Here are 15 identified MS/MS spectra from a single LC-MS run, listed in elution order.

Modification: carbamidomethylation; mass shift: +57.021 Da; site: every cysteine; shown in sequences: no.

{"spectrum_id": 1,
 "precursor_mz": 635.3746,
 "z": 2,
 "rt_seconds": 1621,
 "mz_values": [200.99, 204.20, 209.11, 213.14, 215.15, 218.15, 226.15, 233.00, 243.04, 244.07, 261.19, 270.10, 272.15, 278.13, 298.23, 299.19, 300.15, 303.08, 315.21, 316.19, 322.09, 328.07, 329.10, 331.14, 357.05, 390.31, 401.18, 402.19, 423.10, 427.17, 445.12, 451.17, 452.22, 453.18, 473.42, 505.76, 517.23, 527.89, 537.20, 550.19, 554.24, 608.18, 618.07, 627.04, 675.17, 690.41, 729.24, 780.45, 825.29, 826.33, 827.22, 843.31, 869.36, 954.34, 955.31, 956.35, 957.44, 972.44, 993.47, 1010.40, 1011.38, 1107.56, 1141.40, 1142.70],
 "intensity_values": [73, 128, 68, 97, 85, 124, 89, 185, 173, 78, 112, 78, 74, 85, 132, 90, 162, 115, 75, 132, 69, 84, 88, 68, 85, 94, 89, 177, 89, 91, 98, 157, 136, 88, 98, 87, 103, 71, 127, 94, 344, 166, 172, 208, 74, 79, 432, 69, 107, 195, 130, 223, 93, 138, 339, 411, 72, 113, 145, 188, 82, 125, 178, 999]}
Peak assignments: {"204.20": "y2", "209.11": "b2-NH3", "226.15": "b2", "303.08": "y3", "402.19": "y4", "473.42": "y9^2", "1141.40": "y11"}
Suggested sequence: KPVVTDEVVVGK (strong, 90%)

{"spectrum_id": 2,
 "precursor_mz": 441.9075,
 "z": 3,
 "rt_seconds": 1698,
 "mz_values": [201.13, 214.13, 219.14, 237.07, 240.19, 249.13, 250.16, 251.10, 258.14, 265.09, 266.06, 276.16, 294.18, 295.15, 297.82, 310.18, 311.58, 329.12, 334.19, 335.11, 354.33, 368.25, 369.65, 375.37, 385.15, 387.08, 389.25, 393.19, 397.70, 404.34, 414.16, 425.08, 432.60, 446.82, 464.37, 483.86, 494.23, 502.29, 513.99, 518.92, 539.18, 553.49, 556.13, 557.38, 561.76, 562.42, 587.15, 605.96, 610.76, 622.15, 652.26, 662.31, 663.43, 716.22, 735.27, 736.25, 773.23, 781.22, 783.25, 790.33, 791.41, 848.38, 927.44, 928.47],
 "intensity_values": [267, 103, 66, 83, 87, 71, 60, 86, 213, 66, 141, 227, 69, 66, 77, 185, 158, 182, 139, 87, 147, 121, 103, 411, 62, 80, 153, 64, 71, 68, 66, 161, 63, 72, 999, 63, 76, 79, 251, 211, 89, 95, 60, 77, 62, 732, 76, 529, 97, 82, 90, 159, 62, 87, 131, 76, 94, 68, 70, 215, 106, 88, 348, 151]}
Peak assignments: {"201.13": "b2", "258.14": "y2-H2O", "276.16": "y2", "375.37": "y9^3", "389.25": "y3", "464.37": "y7^2", "502.29": "y4", "513.99": "y8^2", "562.42": "y9^2", "605.96": "y10^2", "662.31": "y5 or b6", "790.33": "y6", "791.41": "y6 M+1", "927.44": "y7", "928.47": "y7 M+1"}
Suggested sequence: LSPVHQCLLEK (very strong, 99%)

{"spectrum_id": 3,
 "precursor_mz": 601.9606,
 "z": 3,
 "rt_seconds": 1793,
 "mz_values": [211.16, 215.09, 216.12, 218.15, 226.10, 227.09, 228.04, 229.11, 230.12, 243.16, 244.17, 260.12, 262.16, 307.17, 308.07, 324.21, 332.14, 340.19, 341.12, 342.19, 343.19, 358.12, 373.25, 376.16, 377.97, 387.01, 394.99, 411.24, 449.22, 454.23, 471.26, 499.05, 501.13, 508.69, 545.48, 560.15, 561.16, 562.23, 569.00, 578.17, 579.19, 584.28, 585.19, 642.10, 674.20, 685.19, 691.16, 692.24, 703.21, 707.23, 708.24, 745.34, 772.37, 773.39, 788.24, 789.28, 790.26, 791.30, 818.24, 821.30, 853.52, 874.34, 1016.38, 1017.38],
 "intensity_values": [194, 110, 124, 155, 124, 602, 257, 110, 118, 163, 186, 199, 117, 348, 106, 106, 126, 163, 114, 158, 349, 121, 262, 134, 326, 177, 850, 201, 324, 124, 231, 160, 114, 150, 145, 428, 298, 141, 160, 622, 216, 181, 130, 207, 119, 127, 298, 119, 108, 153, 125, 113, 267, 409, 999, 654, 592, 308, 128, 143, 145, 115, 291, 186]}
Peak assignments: {"307.17": "y2", "377.97": "y3", "449.22": "y4", "454.23": "b5-NH3", "471.26": "b5", "508.69": "b10^2", "578.17": "y5", "579.19": "y5 M+1", "584.28": "b6-H2O", "674.20": "y6-NH3", "685.19": "b7-H2O", "691.16": "y6", "692.24": "y6 M+1", "703.21": "b7", "788.24": "y7", "789.28": "y7 M+1", "1016.38": "b10", "1017.38": "b10 M+1"}
Suggested sequence: KAGVDMTSPEPIEAACK (very strong, 99%)

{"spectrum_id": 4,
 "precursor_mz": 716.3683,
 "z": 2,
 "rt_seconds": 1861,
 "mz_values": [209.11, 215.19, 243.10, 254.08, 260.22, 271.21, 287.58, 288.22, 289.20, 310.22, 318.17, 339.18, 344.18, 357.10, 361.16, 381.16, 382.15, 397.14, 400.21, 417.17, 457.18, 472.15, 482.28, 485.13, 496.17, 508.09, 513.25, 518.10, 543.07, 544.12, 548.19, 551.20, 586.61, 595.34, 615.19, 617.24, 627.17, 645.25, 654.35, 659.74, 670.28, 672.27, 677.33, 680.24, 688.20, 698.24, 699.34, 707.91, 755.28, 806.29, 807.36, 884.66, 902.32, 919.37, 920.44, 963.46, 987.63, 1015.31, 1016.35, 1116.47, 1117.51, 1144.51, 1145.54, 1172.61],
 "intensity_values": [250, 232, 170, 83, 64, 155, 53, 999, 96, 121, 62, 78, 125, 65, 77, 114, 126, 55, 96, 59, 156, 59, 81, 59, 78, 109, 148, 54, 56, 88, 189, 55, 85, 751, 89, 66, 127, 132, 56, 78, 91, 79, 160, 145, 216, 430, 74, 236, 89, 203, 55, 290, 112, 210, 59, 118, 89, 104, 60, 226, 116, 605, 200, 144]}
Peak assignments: {"215.19": "a2", "243.10": "b2", "271.21": "y2-NH3", "288.22": "y2", "357.10": "b3", "400.21": "y3-NH3", "417.17": "y3", "485.13": "a4", "496.17": "b4-NH3", "513.25": "b4", "548.19": "y4", "595.34": "y9^2", "659.74": "y10^2", "677.33": "y5", "755.28": "b6", "806.29": "y6", "807.36": "y6 M+1", "919.37": "y7", "920.44": "y7 M+1", "1116.47": "a9", "1144.51": "b9", "1145.54": "b9 M+1"}
Suggested sequence: IENRIEEMEIR (very strong, 99%)

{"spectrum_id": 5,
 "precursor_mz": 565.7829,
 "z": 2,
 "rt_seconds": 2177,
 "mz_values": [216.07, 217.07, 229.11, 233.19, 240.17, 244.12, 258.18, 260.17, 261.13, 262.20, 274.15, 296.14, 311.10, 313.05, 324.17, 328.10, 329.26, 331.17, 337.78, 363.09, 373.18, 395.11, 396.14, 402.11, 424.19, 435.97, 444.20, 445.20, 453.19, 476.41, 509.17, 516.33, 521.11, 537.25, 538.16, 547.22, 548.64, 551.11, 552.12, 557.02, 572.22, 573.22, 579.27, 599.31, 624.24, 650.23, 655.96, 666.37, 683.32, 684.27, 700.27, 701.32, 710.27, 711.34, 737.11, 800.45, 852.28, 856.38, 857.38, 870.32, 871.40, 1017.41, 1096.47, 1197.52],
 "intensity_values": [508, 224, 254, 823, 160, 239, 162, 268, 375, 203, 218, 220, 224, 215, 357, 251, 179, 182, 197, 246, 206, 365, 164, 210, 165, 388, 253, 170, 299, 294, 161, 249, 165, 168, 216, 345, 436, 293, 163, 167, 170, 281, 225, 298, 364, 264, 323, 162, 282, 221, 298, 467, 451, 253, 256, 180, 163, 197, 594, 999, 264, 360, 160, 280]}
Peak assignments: {"233.19": "a2", "244.12": "y2-H2O or b2-NH3", "261.13": "b2", "274.15": "y5^2", "363.09": "y3", "435.97": "y7^2", "509.17": "y8^2", "547.22": "y5", "710.27": "y6", "711.34": "y6 M+1", "852.28": "y7-H2O", "870.32": "y7", "871.40": "y7 M+1", "1017.41": "y8"}
Suggested sequence: IFCYALTDK (very strong, 99%)

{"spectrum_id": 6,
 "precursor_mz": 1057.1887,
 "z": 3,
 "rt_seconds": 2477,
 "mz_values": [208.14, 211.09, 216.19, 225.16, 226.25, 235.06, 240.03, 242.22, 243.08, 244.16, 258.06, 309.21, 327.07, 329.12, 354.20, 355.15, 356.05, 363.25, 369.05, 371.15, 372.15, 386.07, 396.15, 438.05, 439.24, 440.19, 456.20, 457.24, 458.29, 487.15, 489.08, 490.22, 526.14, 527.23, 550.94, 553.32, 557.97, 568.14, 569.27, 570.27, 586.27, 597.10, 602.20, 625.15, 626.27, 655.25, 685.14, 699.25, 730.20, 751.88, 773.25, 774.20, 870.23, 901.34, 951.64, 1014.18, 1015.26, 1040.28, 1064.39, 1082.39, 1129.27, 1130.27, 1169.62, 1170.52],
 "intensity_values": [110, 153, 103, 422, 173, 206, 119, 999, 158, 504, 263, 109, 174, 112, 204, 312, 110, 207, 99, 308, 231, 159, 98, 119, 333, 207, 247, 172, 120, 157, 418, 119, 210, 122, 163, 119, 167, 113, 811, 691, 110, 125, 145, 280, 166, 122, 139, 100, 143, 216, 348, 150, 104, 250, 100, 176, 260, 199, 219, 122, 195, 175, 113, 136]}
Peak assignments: {"242.22": "b2", "244.16": "y2", "354.20": "y3-H2O or b3-NH3", "355.15": "y3-NH3", "356.05": "y3-NH3 M+1", "371.15": "b3", "487.15": "y4", "568.14": "b5-H2O", "569.27": "b5-NH3", "586.27": "b5", "699.25": "b6", "751.88": "y13^2", "773.25": "y7", "774.20": "y7 M+1", "901.34": "y8", "1064.39": "y18^2"}
Suggested sequence: LQEQSLQSEPHQYVPLYDIQSQADQPK (very strong, 98%)

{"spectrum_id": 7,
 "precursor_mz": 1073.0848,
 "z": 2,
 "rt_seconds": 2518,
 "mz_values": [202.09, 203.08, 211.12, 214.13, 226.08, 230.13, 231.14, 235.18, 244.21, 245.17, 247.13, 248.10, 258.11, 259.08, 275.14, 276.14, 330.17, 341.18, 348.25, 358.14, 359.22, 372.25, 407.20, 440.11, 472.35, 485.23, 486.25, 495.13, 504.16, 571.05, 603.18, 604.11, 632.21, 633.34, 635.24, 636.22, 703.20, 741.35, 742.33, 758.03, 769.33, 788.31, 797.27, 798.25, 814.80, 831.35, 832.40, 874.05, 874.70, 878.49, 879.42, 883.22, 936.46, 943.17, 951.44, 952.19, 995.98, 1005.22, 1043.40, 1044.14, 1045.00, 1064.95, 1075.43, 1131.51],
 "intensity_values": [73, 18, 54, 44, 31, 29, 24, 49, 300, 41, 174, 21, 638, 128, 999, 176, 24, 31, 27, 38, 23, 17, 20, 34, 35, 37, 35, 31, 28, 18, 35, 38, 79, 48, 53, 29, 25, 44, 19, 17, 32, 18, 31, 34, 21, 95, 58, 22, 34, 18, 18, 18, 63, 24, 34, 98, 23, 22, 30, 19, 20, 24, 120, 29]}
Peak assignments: {"226.08": "y2-H2O", "244.21": "y2", "247.13": "a2", "275.14": "b2", "341.18": "y3-H2O", "472.35": "y4", "485.23": "b4", "632.21": "b5", "741.35": "y7", "742.33": "y7 M+1", "831.35": "y15^2", "878.49": "y8"}
Suggested sequence: HHPLFPENVPVHGLVIDPK (very strong, 99%)

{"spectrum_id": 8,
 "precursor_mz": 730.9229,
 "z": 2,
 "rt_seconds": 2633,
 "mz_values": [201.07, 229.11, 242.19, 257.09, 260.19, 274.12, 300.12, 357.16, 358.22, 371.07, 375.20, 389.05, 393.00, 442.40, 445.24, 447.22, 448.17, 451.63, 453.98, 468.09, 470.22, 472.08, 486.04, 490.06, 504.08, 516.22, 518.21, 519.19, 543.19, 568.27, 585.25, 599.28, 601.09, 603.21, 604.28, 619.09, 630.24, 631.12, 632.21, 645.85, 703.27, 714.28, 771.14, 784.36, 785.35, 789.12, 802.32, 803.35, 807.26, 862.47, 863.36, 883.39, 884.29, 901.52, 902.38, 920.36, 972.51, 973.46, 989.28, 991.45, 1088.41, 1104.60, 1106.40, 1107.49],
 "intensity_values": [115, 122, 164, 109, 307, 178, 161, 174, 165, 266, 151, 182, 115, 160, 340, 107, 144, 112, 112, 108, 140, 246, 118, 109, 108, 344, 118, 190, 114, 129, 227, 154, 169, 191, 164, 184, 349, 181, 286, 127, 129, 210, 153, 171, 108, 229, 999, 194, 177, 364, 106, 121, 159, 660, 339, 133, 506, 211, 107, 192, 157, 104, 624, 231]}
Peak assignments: {"242.19": "b2", "260.19": "y2", "357.16": "b3", "470.22": "b4", "585.25": "y5-NH3", "599.28": "b5", "862.47": "y7", "863.36": "y7 M+1", "991.45": "y8", "1088.41": "b9", "1104.60": "y9"}
Suggested sequence: KIDLEPYQTLLK (strong, 90%)

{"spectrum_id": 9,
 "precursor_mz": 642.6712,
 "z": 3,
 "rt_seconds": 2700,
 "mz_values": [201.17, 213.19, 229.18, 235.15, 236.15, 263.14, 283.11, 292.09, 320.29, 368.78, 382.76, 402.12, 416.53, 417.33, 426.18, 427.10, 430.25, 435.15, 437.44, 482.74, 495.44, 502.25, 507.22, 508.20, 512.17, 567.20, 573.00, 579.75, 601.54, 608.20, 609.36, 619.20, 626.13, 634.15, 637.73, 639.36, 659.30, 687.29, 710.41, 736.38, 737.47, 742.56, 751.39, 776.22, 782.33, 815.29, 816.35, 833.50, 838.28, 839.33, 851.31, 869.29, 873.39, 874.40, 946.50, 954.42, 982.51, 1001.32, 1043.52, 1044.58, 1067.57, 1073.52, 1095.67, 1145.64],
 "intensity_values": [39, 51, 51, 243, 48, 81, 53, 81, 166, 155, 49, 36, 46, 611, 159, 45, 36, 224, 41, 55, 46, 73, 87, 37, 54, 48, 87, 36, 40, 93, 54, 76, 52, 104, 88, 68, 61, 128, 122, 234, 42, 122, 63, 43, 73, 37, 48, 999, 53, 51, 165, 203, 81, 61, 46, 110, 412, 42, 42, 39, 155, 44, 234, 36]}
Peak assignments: {"235.15": "a2", "263.14": "b2", "426.18": "b3", "427.10": "b3 M+1", "437.44": "y7^2", "573.00": "y10^2", "634.15": "b11^2", "637.73": "y11^2", "659.30": "y5", "687.29": "y12^2", "782.33": "b6", "873.39": "y7", "1043.52": "y9"}
Suggested sequence: DFYQVETGITLNEIKR (strong, 90%)

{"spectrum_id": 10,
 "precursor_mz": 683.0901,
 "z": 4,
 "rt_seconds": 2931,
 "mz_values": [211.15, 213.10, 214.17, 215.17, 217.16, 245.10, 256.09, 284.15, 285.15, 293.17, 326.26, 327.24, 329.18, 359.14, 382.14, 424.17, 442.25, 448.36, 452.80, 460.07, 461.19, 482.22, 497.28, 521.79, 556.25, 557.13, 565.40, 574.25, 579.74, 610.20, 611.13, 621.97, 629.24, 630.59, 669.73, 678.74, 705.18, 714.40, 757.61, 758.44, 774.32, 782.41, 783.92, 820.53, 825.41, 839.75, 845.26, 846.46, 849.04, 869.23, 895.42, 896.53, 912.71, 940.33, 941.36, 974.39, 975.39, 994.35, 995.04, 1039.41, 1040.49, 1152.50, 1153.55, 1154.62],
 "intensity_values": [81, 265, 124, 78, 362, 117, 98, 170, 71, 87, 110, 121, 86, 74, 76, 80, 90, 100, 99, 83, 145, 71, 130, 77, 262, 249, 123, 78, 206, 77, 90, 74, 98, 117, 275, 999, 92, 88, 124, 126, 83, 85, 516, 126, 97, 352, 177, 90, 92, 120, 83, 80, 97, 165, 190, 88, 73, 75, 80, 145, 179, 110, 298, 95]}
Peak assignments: {"217.16": "a2", "245.10": "b2", "359.14": "b3", "452.80": "y12^3", "460.07": "b4", "461.19": "y4", "556.25": "y5-H2O or y10^2", "574.25": "y5", "774.32": "y7", "783.92": "y14^2", "845.26": "y8", "846.46": "y8 M+1", "912.71": "y16^2", "974.39": "y9", "994.35": "y17^2"}
Suggested sequence: MINTPWYEEPIPFHEAAEIGTRK (very strong, 99%)

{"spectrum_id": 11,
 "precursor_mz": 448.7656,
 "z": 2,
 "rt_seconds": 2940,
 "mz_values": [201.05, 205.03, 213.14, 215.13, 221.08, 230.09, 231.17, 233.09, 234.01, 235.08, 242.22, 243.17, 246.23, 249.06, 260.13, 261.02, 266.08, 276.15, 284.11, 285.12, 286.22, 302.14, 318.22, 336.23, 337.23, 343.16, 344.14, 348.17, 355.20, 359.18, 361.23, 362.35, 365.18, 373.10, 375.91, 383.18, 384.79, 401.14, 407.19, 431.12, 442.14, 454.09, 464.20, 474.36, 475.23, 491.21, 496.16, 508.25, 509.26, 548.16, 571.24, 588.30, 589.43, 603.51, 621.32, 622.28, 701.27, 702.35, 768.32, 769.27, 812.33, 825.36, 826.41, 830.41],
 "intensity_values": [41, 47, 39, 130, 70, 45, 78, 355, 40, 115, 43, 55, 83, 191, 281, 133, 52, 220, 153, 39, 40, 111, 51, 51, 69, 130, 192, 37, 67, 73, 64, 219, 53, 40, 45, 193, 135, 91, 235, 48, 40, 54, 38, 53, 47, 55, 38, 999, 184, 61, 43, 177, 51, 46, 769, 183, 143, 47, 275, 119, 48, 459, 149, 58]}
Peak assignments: {"243.17": "y2-NH3", "260.13": "y2", "276.15": "b3", "384.79": "y6^2", "407.19": "y3", "491.21": "y4-NH3", "508.25": "y4", "509.26": "y4 M+1", "621.32": "y5", "622.28": "y5 M+1", "768.32": "y6", "769.27": "y6 M+1", "825.36": "y7", "826.41": "y7 M+1"}
Suggested sequence: AGFITFLK (very strong, 99%)

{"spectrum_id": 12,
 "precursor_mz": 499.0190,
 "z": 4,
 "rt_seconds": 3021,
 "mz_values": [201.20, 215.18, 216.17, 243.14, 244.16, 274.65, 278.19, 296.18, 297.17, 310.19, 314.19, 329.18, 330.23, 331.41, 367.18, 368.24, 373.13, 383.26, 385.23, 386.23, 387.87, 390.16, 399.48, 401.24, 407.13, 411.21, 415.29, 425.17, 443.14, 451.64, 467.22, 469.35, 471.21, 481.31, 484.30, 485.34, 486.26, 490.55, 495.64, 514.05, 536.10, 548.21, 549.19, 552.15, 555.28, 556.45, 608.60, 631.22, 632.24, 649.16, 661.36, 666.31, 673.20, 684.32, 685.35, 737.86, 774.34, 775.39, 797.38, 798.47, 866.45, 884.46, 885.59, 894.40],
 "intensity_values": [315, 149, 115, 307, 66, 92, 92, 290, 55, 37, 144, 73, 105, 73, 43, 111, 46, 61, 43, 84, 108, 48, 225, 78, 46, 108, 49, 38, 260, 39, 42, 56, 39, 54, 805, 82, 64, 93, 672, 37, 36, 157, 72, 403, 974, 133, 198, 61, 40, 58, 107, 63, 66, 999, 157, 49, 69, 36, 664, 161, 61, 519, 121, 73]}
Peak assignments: {"215.18": "a2", "243.14": "b2", "274.65": "y4^2", "368.24": "y9^3", "387.87": "y6^2", "411.21": "y3", "495.64": "y8^2", "548.21": "y4", "549.19": "y4 M+1", "552.15": "y9^2", "608.60": "y10^2", "631.22": "b5-H2O", "649.16": "b5", "661.36": "y5", "774.34": "y6", "775.39": "y6 M+1", "884.46": "y7-H2O", "885.59": "y7-H2O M+1"}
Suggested sequence: EIYNEELISQLIHHVR (very strong, 99%)

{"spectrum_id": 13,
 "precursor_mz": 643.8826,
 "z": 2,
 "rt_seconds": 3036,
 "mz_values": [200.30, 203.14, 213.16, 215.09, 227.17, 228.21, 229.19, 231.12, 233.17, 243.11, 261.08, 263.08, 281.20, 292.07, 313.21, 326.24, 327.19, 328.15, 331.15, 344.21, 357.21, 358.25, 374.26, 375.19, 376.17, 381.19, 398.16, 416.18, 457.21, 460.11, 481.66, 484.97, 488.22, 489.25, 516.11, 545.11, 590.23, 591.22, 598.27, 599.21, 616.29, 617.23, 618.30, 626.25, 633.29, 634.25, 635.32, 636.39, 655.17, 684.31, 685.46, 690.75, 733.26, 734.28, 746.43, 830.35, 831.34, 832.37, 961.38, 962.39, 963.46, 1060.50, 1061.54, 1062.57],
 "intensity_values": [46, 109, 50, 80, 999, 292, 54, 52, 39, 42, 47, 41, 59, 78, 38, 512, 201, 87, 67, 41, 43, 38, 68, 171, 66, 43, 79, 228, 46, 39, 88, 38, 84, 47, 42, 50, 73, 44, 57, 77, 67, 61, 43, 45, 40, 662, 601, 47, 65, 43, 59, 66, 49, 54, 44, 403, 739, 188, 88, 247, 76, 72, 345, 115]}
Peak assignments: {"227.17": "b2", "243.11": "y2-NH3", "326.24": "b3", "357.21": "y3-NH3", "374.26": "y3", "416.18": "y7^2", "457.21": "b4", "481.66": "y8^2", "616.29": "y5-H2O", "634.25": "y5", "830.35": "y7", "961.38": "y8", "1060.50": "y9"}
Suggested sequence: IIVMPVPYNLK (very strong, 99%)

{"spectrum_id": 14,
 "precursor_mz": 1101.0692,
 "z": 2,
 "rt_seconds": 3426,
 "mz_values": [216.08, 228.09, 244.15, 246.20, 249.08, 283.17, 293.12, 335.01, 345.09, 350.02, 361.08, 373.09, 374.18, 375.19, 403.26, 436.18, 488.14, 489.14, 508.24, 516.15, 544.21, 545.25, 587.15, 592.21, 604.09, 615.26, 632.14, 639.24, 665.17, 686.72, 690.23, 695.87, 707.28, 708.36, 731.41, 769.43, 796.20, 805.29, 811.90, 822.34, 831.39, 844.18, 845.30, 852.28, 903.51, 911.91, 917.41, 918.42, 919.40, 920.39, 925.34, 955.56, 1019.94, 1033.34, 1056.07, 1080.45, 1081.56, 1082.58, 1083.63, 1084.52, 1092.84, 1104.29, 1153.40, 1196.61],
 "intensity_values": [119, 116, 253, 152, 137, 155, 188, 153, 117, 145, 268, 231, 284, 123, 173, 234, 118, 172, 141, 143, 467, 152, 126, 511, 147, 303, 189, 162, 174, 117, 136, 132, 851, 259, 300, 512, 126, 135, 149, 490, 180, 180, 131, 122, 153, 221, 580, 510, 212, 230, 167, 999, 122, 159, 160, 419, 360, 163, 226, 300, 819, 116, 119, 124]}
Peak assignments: {"345.09": "a3", "373.09": "b3", "403.26": "y4", "516.15": "y5 or b4-NH3", "604.09": "a5", "615.26": "y6", "632.14": "b5", "731.41": "b6", "831.39": "y8", "844.18": "b7", "1092.84": "p-NH3^2"}
Suggested sequence: KEDCVVIGDQLLTDVLGGNR (strong, 90%)

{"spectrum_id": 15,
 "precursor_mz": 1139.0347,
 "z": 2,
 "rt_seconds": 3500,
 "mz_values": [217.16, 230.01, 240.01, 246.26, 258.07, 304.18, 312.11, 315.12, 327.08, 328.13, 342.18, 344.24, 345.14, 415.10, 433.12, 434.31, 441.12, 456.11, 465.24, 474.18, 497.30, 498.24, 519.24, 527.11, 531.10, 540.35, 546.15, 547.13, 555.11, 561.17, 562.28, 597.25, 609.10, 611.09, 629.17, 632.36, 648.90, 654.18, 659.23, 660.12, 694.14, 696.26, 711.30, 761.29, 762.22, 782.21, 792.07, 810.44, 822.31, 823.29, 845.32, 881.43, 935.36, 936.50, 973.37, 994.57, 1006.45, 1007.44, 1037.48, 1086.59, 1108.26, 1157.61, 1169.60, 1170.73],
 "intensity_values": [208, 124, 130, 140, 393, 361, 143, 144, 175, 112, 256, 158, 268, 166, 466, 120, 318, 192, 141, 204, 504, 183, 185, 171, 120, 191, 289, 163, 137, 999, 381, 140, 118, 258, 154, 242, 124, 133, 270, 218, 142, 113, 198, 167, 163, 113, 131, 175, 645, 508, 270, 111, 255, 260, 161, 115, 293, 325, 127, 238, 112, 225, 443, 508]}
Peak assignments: {"217.16": "b2", "304.18": "y2", "327.08": "b3-H2O", "345.14": "b3", "415.10": "y3-H2O", "433.12": "y3", "434.31": "y3 M+1", "456.11": "b4-H2O", "474.18": "b4", "531.10": "b5", "546.15": "y4", "659.23": "y5", "694.14": "b6", "822.31": "y6", "935.36": "y7", "1006.45": "y8", "1108.26": "b10", "1169.60": "y9"}
Suggested sequence: SEQEGYDGELYAIYLLEER (very strong, 99%)

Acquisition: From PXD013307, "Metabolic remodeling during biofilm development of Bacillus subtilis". Sample species: Bacillus subtilis subsp. subtilis NCIB 3610 = ATCC 6051 = DSM 10. Conditions of this sample: strain: NCIB 3610; material: pellicle biofilm cells; time: 28 h. The digest was prepared with trypsin. The experiment used HCD for fragmentation. MS2 resolution: low (0.5 m/z tolerance).